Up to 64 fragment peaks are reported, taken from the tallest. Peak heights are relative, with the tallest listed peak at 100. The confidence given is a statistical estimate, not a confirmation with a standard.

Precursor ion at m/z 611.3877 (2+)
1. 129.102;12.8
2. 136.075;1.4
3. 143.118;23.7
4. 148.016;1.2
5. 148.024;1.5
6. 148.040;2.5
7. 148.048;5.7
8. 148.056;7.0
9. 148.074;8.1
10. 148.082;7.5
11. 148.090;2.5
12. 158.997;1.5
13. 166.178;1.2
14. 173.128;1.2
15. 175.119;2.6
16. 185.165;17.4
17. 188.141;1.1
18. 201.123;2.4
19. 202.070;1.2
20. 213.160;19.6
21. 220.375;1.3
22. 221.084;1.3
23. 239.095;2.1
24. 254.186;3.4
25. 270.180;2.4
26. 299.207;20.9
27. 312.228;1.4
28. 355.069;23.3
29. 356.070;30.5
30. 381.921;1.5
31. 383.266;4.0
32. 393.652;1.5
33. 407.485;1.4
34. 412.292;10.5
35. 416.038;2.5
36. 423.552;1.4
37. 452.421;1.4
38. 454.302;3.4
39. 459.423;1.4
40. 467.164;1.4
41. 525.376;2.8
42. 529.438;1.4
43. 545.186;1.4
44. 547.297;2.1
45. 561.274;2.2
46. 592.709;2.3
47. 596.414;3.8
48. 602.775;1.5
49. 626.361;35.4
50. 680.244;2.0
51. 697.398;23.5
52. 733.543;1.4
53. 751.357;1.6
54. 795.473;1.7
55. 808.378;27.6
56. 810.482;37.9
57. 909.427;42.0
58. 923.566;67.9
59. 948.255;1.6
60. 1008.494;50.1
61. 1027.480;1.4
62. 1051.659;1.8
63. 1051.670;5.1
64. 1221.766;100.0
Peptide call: [Carbamidomethyl]-IKIIAPPERK, moderate, 80%; IK[Carbamidomethyl]IIAPPERK, very low, 5%; anything else, very low, 15%
Positional isomers that this scan does not fully resolve.
Measured neutral mass: 1220.761 Da
Assignments for the leading candidate: y5 626.361, y6 +A 697.398, y7 +I 810.482, y8 +I 923.566, y9 +K 1051.659, b2 +[Carbamidomethyl]-IK 299.207, b3 +I 412.292, b4 +I 525.376, b5 +A 596.414, y1-H2O 129.102, a1 143.118, p 1221.766

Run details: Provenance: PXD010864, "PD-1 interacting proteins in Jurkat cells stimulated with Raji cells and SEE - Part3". Sample: Homo sapiens. Sample details: strain: Jurkat T cells with Raji B cells; material: cell lysate; extract: Strep-Tactin affinity purification of PD-1 complexes. Protease for the digest: trypsin. Instrument: Orbitrap Fusion Lumos. Peaks come from MaxQuant's processed lists, in which most multiply charged fragments are given as 1+.